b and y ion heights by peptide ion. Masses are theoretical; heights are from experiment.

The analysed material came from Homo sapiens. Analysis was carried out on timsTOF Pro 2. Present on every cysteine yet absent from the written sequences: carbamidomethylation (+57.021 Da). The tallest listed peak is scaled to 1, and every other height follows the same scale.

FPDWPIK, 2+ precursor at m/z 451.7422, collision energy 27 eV
357.250|0.98 "y3"
543.329|1.00 "y4"
643.287|0.26 "b5"
658.356|0.53 "y5"
755.409|0.56 "y6"

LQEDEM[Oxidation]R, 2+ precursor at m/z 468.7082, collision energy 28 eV
242.150|0.20 "b2"
322.154|0.20 "y2"
371.193|0.08 "b3"
451.197|0.30 "y3"
566.224|0.37 "y4"
695.266|1.00 "y5"
823.325|0.28 "y6"

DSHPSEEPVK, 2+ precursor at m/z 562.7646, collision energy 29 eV
246.181|0.49 "y2"
340.125|1.00 "b3"
343.234|0.82 "y3"
437.178|0.27 "b4"
472.277|0.53 "y4"
524.210|0.56 "b5"
653.253|0.48 "b6"
688.351|0.31 "y6"
782.295|0.53 "b7"
785.404|0.68 "y7"
879.348|0.46 "b8"
978.416|0.24 "b9"

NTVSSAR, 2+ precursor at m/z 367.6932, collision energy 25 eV
246.156|0.51 "y2"
333.188|0.92 "y3"
402.198|0.39 "b4"
420.220|1.00 "y4"
489.230|0.70 "b5"
519.289|0.95 "y5"
620.336|0.45 "y6"

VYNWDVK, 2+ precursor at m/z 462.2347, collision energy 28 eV
246.181|0.49 "y2"
361.208|0.84 "y3"
377.182|0.75 "b3"
547.287|0.67 "y4"
661.330|1.00 "y5"
678.288|0.57 "b5"
824.394|0.75 "y6"

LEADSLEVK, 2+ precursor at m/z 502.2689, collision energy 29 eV
243.134|0.28 "b2"
246.181|0.49 "y2"
488.308|0.69 "y4"
516.230|0.39 "b5"
575.340|0.27 "y5"
690.367|0.23 "y6"
761.404|1.00 "y7"
890.447|0.62 "y8"